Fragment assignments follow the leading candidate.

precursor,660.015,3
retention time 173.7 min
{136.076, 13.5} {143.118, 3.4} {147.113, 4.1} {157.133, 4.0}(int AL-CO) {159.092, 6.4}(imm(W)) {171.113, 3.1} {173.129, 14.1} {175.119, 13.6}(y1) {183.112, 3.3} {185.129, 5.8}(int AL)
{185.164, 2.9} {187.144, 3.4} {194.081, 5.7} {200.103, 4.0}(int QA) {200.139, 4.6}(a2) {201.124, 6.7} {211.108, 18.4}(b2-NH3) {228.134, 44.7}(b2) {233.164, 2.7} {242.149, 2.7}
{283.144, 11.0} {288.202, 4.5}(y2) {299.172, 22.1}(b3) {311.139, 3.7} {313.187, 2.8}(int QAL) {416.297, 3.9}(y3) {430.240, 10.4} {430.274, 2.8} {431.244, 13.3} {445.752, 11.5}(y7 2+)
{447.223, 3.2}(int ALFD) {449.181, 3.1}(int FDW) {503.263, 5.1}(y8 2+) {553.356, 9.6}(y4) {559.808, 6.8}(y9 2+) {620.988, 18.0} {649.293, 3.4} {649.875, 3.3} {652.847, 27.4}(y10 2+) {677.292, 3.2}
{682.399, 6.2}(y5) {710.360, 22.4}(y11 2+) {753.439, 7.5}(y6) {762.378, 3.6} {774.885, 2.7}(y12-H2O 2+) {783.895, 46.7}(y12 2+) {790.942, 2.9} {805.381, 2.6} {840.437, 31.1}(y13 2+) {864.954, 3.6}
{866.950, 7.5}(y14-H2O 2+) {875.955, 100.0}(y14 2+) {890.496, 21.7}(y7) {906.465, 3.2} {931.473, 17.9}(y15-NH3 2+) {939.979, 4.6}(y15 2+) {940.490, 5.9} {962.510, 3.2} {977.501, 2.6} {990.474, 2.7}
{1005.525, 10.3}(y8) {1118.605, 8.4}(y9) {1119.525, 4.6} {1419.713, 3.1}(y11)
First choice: VQALFDWLDHAEHKLR
Match probability: 0.99
Other candidates: none close
Molecular formula: C91H136N26O24 | Monoisotopic mass: 1977.0221 Da | Intensity explained: 74% | Backbone bonds with an ion: 15 of 15 | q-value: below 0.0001 | From protein: Short stop, isoform H (shot, A1Z9J3) | Position in protein: 8084-8099 | Taxon: Drosophila melanogaster | Order not fixed by the main ion series: none

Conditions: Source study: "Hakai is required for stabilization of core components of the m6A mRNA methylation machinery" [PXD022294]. Organism: Drosophila melanogaster. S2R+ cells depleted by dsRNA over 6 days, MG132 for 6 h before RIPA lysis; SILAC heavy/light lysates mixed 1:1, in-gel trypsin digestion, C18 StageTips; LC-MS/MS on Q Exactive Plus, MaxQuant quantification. Digestion was done with trypsin. The mass spectrometer used was Q Exactive Plus, with HCD as the fragmentation method.